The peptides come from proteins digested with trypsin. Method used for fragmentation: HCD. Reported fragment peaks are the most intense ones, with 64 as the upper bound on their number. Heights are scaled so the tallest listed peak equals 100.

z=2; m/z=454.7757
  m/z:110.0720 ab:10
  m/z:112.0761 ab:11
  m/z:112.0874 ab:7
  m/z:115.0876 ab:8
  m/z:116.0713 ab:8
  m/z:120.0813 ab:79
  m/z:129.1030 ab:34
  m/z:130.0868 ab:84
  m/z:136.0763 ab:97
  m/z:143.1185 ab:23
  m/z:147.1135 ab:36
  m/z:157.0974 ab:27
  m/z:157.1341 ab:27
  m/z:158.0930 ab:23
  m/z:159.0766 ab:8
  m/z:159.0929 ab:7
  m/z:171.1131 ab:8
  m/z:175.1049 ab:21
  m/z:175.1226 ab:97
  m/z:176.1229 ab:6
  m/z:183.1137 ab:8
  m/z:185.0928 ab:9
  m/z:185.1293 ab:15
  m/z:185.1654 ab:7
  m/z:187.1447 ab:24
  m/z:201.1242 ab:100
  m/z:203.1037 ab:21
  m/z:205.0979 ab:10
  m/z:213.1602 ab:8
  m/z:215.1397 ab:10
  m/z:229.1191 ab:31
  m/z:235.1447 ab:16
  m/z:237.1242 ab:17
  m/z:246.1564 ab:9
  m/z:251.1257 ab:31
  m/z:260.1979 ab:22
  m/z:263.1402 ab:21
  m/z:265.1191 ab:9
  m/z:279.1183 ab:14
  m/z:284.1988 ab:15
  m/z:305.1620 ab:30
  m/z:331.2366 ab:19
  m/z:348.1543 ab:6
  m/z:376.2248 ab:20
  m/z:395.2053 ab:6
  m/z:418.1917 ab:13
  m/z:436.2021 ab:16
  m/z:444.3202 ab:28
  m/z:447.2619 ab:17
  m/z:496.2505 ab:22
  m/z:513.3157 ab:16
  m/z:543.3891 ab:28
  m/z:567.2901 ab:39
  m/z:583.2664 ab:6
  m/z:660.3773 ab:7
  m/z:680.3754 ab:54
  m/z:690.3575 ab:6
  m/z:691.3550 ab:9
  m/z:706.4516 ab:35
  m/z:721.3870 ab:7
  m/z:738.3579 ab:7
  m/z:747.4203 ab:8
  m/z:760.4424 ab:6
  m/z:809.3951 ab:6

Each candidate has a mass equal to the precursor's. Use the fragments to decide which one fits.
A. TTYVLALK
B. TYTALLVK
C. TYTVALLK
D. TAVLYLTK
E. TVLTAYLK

Option A. Count the b and y ions that match: 7 for A, 3 for B, 5 for C, 1 for D and 3 for E.

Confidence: 0.99
Identified fragments: 129.1030 = y(1)-H2O, 130.0868 = y(1)-NH3, 136.0763 = Y immonium, 147.1135 = y(1), 185.0928 = b(2)-H2O, 203.1037 = b(2), 260.1979 = y(2), 284.1988 = int(VLA), 331.2366 = y(3), 348.1543 = b(3)-H2O, 376.2248 = int(YVL), 444.3202 = y(4), 447.2619 = int(YVLA), 543.3891 = y(5), 706.4516 = y(6)